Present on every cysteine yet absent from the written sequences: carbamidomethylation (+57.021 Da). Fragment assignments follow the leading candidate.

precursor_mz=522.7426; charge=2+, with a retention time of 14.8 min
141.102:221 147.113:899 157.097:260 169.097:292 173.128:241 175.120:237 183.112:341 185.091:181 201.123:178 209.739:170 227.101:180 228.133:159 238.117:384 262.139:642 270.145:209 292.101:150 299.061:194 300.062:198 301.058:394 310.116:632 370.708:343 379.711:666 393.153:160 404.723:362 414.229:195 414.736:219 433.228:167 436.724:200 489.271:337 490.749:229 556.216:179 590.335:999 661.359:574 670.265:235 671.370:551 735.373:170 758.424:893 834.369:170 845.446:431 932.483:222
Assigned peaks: 147.113 (y1), 262.139 (y2), 292.101 (b3-H2O), 310.116 (b3), 393.153 (b4-CH4SO), 404.723 (y7-CH4SO 2+), 436.724 (y7 2+), 489.271 (y4), 490.749 (prec-CH4SO 2+), 556.216 (b5), 670.265 (b6), 671.370 (y6-CH4SO), 735.373 (y6)
Plausible peptides: {"DGHM[+15.9949]VNLDK": 0.99}
Elemental formula: C42H69N13O16S
Calculated mass: 1043.4706 Da
Mass error: +0.1 ppm
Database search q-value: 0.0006
Protein's organism: Homo sapiens

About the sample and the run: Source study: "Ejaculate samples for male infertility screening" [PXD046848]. The sample material stems from Homo sapiens. Sample details: material: spermatozoa; clinical group: healthy normozoospermic fertile. Proteins were proteolysed with trypsin. The instrument was Q Exactive HF.